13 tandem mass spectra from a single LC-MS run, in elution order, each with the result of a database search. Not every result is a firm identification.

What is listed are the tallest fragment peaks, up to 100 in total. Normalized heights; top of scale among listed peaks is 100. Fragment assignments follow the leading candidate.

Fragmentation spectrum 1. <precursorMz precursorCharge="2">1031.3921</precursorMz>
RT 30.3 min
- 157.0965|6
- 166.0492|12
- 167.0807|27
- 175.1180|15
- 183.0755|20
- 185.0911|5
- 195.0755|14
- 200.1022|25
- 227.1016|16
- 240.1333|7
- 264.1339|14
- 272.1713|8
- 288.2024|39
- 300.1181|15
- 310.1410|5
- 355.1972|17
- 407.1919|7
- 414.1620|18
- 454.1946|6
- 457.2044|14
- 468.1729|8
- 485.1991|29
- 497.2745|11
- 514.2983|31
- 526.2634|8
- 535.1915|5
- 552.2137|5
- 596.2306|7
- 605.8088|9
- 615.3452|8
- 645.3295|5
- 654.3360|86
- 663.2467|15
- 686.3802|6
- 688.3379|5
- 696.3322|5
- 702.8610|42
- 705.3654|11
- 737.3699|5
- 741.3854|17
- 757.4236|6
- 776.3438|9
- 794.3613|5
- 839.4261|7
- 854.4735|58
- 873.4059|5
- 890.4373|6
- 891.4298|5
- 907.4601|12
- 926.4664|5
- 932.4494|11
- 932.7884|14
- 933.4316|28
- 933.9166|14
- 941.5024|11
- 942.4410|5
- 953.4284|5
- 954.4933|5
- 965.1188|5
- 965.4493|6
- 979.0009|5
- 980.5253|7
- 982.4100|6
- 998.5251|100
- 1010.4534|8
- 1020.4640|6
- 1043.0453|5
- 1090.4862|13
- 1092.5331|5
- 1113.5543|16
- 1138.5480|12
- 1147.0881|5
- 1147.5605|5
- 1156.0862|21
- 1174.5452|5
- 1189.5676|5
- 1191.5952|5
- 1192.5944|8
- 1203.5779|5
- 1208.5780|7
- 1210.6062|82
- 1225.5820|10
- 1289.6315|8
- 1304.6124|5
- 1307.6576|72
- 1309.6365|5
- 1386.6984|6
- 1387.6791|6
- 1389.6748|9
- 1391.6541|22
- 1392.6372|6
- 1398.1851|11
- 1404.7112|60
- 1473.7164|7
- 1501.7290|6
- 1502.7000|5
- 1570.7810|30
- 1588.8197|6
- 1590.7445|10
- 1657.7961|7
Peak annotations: y1 (175.12) | y2 (272.17) | y4 (514.30) | b6 (535.19) | b7 (663.25) | b8 (776.34) | b9++ (457.20) | y4-NH3 (497.27) | prec-H3PO4++ (982.41)
Call: (pyro)-QGGGDHQIHS(ph)AS(ph)DDEIPR
Probability: 0.90

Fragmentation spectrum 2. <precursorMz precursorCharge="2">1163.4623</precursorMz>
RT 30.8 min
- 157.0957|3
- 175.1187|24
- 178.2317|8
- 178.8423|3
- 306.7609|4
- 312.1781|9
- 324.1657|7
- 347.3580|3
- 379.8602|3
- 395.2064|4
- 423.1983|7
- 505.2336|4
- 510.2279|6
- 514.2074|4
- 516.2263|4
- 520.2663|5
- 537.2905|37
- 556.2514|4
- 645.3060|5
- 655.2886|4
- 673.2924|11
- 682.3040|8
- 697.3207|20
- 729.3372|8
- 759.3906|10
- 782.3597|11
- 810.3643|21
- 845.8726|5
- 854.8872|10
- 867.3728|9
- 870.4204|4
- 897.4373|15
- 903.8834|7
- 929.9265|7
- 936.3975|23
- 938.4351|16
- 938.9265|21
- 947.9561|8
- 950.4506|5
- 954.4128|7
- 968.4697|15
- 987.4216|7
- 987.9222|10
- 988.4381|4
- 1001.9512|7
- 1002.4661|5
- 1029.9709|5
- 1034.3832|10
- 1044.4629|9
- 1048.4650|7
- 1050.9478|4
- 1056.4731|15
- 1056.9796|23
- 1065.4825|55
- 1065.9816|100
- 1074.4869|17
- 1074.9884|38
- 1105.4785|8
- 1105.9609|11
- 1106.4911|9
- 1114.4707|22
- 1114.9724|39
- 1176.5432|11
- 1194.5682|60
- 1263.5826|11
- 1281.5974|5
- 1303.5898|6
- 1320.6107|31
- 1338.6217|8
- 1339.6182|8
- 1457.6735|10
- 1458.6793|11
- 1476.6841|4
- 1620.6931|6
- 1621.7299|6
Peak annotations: y1 (175.12) | y2 (312.18) | y4 (537.29) | y5 (697.32) | y7 (897.44) | y8 (968.47) | y10 (1194.57) | y17++ (987.42) | y4-NH3 (520.27) | y11-H3PO4 (1263.58) | y12-H3PO4 (1320.61) | y13-H3PO4 (1457.67) | y13-H3PO4++ (729.34) | y17-H3PO4++ (938.44) | b6-H3PO4 (423.20) | b7-H3PO4 (510.23) | b8-H3PO4 (673.29) | b10-H3PO4 (867.37) | b11-H3PO4 (1034.38) | prec-H3PO4++ (1114.47) | int PASYH (556.25) | y17++ 13C (987.92) | prec-H3PO4++ 13C (1114.97) | y13-H3PO4 13C (1458.68)
Call: AGGS(ph)PASYHGS(ph)PEASLC(cam)PQHR
Probability: 0.99

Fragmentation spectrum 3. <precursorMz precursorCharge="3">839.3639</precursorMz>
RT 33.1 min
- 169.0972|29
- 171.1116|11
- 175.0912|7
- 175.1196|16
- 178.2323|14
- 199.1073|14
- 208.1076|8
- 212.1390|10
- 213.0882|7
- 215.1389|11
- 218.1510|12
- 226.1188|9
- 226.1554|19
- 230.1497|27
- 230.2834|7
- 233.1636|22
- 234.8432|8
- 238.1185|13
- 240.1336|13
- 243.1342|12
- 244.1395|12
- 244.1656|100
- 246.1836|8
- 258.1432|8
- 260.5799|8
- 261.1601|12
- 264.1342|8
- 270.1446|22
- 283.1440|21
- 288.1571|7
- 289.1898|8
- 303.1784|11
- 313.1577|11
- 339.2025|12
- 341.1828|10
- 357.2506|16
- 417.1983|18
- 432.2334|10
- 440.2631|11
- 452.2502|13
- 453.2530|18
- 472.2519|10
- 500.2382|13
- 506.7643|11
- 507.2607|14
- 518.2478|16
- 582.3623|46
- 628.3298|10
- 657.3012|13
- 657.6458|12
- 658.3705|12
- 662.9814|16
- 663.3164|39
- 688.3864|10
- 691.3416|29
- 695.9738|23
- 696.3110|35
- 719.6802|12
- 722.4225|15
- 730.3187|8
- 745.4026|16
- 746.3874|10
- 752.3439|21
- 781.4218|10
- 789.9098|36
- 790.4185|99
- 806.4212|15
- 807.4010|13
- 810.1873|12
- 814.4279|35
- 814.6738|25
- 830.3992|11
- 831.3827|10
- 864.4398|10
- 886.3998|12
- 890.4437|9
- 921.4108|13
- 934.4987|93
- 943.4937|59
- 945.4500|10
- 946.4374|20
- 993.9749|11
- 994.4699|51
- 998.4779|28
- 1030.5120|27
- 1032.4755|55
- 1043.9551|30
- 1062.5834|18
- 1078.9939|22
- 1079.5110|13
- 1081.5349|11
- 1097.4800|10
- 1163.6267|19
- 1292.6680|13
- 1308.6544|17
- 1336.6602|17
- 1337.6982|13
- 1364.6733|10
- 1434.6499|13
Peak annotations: y1 (175.12) | y3 (303.18) | y6 (658.37) | y7 (745.40) | y9 (943.49) | y9++ (472.25) | b3 (240.13) | b4 (341.18) | y10-H3PO4++ (506.76) | y14-H3PO4 (1364.67) | a3 (212.14)
Call: AAPTTSSSSS(ph)PPSPAS(ph)PTSLNQGAR
Probability: 0.25
Could also be: AAPTTSSSSSPPS(ph)PAS(ph)PTSLNQGAR - 0.20; AAPTTS(ph)SSSSPPSPAS(ph)PTSLNQGAR - 0.10; AAPTTSS(ph)SSSPPSPAS(ph)PTSLNQGAR - 0.05; other - 0.40
The peaks do not settle the modification site.

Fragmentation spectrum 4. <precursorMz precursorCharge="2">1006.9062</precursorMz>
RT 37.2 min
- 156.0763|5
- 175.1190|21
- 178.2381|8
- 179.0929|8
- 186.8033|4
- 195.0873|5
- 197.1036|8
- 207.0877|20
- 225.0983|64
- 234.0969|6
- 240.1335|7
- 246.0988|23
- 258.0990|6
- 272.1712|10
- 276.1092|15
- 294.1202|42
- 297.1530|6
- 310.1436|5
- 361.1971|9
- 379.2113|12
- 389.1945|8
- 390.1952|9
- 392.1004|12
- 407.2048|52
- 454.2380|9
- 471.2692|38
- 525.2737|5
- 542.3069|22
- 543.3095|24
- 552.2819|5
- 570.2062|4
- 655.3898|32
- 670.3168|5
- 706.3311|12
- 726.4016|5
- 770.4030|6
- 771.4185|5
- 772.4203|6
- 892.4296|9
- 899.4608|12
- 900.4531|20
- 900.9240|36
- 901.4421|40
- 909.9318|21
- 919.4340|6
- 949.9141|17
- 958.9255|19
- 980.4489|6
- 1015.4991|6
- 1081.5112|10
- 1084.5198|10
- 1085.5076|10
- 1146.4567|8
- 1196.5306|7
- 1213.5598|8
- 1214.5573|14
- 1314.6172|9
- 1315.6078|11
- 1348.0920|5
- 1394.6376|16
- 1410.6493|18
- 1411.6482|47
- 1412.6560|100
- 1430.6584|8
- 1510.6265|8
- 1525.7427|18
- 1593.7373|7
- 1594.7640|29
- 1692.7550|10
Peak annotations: y1 (175.12) | y4 (471.27) | y5 (542.31) | y6 (655.39) | y8 (899.46) | b2 (225.10) | b3 (392.10) | y4-NH3 (454.24) | y5-NH3 (525.27) | y13-H3PO4 (1410.65) | b2-H2O (207.09) | b3-H3PO4 (294.12) | b4-H3PO4 (407.20) | a2 (197.10) | int APA (240.13)
Call: HSS(ph)LPTES(ph)DEDIAPAQR
Probability: 0.55
Could also be: HSS(ph)LPT(ph)ESDEDIAPAQR - 0.40
The peaks do not settle the modification site.

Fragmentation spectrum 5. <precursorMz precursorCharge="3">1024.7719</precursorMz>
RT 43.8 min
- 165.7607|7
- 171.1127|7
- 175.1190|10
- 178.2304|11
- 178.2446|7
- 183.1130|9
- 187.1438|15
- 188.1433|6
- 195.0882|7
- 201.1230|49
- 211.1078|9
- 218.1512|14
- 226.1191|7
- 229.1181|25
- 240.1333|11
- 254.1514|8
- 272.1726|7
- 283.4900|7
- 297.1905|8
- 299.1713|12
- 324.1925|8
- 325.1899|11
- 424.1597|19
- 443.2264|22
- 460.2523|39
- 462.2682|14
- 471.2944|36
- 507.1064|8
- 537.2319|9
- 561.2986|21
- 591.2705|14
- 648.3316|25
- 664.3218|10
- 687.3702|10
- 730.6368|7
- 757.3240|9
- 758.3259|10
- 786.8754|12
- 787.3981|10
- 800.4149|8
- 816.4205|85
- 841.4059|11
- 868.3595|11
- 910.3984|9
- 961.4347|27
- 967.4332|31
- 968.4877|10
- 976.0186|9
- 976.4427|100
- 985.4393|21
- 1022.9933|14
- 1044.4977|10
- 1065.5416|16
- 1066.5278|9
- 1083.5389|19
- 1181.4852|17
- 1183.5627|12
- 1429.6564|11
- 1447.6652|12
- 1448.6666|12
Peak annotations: y1 (175.12) | y4 (460.25) | y5 (561.30) | y6 (648.33) | y8 (816.42) | b2 (229.12) | y4-NH3 (443.23) | y11-H3PO4 (1083.54) | y17-H3PO4++ (868.36) | b2-H2O (211.11) | b3-H2O (324.19) | a2 (201.12) | int LGQ (299.17)
Call: EVLGQQGYIGHGGDPSS(ph)EPTS(ph)PASTPSTR
Probability: 0.40
Could also be: EVLGQQGYIGHGGDPS(ph)SEPTS(ph)PASTPSTR - 0.25; EVLGQQGY(ph)IGHGGDPSSEPTS(ph)PASTPSTR - 0.10; EVLGQQGYIGHGGDPSS(ph)EPT(ph)SPASTPSTR - 0.05; other - 0.20
The peaks do not settle the modification site.

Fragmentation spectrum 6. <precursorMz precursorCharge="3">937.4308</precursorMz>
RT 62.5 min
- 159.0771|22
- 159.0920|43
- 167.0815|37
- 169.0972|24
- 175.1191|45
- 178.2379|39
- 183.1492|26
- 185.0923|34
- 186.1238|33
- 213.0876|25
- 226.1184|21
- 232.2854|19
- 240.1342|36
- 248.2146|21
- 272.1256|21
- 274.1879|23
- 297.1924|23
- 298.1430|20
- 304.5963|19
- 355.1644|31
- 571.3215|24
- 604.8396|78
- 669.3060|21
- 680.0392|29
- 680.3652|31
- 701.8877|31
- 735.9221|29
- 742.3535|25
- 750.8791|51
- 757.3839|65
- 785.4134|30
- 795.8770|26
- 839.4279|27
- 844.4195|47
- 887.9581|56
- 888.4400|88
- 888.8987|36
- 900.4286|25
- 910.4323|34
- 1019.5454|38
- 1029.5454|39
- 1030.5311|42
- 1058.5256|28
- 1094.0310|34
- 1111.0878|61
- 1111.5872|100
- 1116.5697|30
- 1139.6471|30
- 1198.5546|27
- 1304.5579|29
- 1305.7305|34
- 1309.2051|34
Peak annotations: no ion series assigned
Call: unidentified

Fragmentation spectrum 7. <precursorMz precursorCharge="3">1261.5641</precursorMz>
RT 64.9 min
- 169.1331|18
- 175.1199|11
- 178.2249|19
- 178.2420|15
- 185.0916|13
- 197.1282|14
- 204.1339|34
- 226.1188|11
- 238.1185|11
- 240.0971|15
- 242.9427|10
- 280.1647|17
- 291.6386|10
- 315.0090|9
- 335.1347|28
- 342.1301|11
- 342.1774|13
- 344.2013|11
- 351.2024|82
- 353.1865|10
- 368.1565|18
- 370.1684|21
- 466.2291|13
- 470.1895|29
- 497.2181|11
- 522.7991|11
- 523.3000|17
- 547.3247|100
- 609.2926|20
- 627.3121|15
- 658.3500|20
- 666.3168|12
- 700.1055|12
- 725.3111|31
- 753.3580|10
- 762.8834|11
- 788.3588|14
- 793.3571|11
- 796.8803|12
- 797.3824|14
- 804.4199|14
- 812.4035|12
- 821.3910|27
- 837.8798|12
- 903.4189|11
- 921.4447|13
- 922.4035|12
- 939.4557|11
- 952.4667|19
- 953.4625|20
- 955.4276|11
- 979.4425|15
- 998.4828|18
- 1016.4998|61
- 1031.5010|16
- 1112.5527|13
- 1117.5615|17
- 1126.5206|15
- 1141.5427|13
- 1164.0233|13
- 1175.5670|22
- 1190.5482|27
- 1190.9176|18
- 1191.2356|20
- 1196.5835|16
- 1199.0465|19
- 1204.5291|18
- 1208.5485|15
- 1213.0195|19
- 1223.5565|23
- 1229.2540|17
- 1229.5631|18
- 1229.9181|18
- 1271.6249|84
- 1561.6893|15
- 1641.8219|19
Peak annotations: y2 (204.13) | y3 (351.20) | y5 (547.32) | y7 (804.42) | y9 (1016.50) | y10 (1117.56) | y12 (1271.62) | y6-NH3 (658.35) | y9-H2O (998.48) | y12-H2O++ (627.31) | b5-H3PO4 (466.23) | b9-H3PO4 (939.46) | b11-NH3 (1204.53) | b18-H3PO4++ (979.44) | int PDE (342.13) | int PDEQ (470.19)
Call: EGS(ph)PLKEESLAREDS(ph)PLGSPGSQPGTPDEQPVFGK
Probability: 0.45
Could also be: EGS(ph)PLKEESLAREDSPLGS(ph)PGSQPGTPDEQPVFGK - 0.15; EGSPLKEES(ph)LAREDS(ph)PLGSPGSQPGTPDEQPVFGK - 0.05; other - 0.35
The peaks do not settle the modification site.

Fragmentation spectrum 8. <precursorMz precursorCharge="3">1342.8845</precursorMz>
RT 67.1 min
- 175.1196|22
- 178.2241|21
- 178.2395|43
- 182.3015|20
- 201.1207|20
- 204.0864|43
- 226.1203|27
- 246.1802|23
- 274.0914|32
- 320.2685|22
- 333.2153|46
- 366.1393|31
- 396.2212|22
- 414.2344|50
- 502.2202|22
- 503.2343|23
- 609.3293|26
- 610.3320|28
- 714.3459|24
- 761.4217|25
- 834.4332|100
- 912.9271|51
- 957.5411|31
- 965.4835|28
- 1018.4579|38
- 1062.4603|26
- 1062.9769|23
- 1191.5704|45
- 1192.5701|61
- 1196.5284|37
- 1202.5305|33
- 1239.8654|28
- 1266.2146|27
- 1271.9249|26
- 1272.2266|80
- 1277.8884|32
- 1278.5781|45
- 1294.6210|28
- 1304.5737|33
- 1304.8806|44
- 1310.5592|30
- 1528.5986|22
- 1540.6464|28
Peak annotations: y2 (246.18) | y3 (333.22) | y5 (609.33) | y7 (834.43) | y8 (965.48) | y10 (1191.57) | y18++ (1018.46) | b4 (414.23) | b4-H2O (396.22) | a2 (201.12) | y10 13C (1192.57)
Call: DLKGPSS(ph)QEDESGGLEDS(ph)PDRGAC(cam)STPEMPQFESVK
Probability: 0.25
Could also be: DLKGPS(ph)SQEDESGGLEDS(ph)PDRGAC(cam)STPEMPQFESVK - 0.10; DLKGPSSQEDES(ph)GGLEDS(ph)PDRGAC(cam)STPEMPQFESVK - 0.10; DLKGPSS(ph)QEDES(ph)GGLEDSPDRGAC(cam)STPEMPQFESVK - 0.05; other - 0.50
The peaks do not settle the modification site.

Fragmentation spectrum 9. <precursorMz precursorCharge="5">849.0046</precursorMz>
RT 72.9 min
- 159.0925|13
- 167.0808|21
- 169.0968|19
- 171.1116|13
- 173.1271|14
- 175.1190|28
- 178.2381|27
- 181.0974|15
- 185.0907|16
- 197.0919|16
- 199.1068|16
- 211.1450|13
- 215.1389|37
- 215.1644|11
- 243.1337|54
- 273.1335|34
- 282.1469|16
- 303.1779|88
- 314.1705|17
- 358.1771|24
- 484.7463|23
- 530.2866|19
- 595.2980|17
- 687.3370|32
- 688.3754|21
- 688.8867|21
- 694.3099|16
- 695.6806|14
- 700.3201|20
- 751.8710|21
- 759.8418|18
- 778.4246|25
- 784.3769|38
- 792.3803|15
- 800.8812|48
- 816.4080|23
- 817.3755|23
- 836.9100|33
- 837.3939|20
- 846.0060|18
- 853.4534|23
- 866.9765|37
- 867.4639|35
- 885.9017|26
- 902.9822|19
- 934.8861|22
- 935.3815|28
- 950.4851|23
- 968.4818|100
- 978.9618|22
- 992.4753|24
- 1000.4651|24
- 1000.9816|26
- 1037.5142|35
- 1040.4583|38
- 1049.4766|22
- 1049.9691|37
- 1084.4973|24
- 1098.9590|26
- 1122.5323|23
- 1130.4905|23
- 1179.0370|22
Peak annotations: y1 (175.12) | y2 (303.18) | y6 (687.34) | y9 (968.48) | y9++ (484.75) | y16++ (934.89) | b2 (243.13) | b3 (314.17) | y10-H3PO4 (1037.51) | y16-H3PO4++ (885.90) | y19-H3PO4++ (1049.48) | a2 (215.14) | int PPS (282.15) | int PPY (358.18) | y16++ 13C (935.38) | y19-H3PO4++ 13C (1049.97)
Call: LEAPPSPSLGSGLGSKPLPPYPTEPSS(ph)PERS(ph)PPSPATDQR
Probability: 0.50
Could also be: LEAPPSPSLGSGLGSKPLPPYPTEPS(ph)SPERS(ph)PPSPATDQR - 0.15; LEAPPSPSLGSGLGSKPLPPYPTEPS(ph)S(ph)PERSPPSPATDQR - 0.15; other - 0.20
The peaks do not settle the modification site.

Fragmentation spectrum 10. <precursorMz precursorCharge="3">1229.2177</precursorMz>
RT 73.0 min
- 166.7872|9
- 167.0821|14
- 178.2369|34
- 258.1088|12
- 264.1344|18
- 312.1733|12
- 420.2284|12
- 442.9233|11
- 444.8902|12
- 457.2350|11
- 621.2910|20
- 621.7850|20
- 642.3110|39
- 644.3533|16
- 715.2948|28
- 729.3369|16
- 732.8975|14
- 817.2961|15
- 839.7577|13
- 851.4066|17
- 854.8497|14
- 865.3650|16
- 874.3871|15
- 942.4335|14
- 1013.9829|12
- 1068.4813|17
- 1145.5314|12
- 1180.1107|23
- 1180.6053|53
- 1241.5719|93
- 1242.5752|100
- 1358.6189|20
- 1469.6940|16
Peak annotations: no ion series assigned
Call: unassigned

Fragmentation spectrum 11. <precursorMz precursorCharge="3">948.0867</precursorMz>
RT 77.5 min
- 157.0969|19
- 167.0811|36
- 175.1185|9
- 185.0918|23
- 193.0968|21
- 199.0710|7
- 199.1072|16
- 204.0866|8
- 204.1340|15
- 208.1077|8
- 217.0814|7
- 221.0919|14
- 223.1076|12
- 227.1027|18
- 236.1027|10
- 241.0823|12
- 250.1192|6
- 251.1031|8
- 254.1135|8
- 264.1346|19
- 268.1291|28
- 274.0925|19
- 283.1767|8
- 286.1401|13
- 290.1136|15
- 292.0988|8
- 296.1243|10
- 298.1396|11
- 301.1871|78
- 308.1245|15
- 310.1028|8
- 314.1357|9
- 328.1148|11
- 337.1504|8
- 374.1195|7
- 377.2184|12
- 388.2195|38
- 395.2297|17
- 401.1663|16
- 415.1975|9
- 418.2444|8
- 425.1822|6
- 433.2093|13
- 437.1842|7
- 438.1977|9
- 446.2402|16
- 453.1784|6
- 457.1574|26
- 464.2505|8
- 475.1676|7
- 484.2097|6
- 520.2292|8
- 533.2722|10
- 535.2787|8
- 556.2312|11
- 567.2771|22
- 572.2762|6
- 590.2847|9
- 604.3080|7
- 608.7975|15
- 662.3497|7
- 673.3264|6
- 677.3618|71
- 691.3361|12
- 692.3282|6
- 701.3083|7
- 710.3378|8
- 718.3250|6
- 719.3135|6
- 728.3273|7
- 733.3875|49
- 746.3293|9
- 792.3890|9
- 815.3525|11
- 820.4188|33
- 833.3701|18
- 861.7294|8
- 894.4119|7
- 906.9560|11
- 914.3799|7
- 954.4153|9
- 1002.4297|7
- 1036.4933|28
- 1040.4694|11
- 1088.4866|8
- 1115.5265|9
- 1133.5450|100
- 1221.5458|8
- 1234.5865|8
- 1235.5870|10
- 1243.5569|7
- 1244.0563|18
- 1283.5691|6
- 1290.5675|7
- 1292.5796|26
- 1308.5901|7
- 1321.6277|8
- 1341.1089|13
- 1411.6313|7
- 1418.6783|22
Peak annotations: y2 (204.13) | y3 (301.19) | y4 (388.22) | y7 (733.39) | y8 (820.42) | y10 (1036.49) | y11 (1133.55) | y11++ (567.28) | y12 (1234.59) | y13 (1321.63) | y14 (1418.68) | y18++ (906.96) | b2 (221.09) | b3 (308.12) | y3-H2O (283.18) | y11-H2O (1115.53) | y12-H2O++ (608.80) | b3-H2O (290.11) | b4-H2O (453.18) | a2 (193.10) | int PST-H2O (268.13) | int PST (286.14) | int PSE-H2O (296.12) | int PSE (314.14) | int PPLS (395.23) | int PSES (401.17) | int SPTF (433.21) | y12 13C (1235.59)
Call: GYSYFTGSS(ph)PPLSPSTPSESPTFSPGK
Probability: 0.65
Could also be: GYSYFTGS(ph)SPPLSPSTPSESPTFSPGK - 0.15; GYSYFTGSSPPLS(ph)PSTPSESPTFSPGK - 0.10; GYSYFT(ph)GSSPPLSPSTPSESPTFSPGK - 0.05
The peaks do not settle the modification site.

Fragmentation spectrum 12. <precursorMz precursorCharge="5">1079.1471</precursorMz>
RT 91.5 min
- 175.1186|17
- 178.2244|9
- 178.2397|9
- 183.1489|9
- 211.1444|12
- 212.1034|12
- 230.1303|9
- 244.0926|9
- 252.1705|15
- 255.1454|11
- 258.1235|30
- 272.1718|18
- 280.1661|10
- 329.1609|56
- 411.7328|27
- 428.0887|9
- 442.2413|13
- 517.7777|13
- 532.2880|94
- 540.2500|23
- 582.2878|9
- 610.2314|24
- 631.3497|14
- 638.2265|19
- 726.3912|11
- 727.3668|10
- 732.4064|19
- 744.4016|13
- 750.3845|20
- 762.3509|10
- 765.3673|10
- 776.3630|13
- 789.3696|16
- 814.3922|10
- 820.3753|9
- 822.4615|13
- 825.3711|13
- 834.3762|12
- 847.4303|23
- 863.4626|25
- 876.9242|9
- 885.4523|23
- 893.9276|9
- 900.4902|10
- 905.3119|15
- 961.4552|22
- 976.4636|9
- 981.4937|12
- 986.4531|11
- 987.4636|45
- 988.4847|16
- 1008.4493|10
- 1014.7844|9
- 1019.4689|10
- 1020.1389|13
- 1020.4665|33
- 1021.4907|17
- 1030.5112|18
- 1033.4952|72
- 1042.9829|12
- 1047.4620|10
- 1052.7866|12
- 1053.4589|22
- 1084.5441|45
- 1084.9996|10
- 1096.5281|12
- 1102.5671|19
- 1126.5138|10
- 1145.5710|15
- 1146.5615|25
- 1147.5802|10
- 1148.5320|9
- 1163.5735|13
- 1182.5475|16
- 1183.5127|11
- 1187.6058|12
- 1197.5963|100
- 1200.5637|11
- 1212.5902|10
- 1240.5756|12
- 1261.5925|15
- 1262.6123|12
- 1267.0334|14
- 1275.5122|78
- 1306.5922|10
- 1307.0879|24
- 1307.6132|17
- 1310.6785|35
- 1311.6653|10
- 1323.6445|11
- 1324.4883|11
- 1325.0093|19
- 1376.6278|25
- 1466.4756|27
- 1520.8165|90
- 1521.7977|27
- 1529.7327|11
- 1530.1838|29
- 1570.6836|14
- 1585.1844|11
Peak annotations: no ion series assigned
Call: unassigned

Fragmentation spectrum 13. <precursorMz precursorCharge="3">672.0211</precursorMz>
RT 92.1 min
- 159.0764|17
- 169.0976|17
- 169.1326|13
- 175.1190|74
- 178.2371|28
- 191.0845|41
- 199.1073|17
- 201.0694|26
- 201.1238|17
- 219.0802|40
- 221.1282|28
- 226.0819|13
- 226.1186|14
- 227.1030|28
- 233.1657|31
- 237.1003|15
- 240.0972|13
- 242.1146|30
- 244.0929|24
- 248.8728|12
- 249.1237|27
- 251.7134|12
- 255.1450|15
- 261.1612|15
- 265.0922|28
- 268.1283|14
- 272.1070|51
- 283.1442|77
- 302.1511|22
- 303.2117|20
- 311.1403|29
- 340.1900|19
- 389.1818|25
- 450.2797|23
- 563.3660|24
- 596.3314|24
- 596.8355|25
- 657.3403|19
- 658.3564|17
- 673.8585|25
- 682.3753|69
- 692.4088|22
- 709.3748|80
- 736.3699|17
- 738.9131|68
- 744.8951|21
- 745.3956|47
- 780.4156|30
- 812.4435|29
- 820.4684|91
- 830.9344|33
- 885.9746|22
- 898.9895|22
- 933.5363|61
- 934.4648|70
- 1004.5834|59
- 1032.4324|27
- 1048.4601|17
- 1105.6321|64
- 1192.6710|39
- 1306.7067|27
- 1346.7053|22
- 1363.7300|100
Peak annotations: no ion series assigned
Call: unknown

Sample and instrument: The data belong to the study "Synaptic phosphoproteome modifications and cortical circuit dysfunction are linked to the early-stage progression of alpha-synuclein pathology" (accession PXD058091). Source organism: Mus musculus. Recorded for this sample: strain: C57; material: sensorimotor cortex homogenate; treatment: monomeric alpha-synuclein (control); time: 3 months post-injection; extract: phosphopeptide enrichment (PolyMAC). The proteins underwent trypsin digestion. MS2 spectra: HCD, acquired on Orbitrap Fusion Lumos.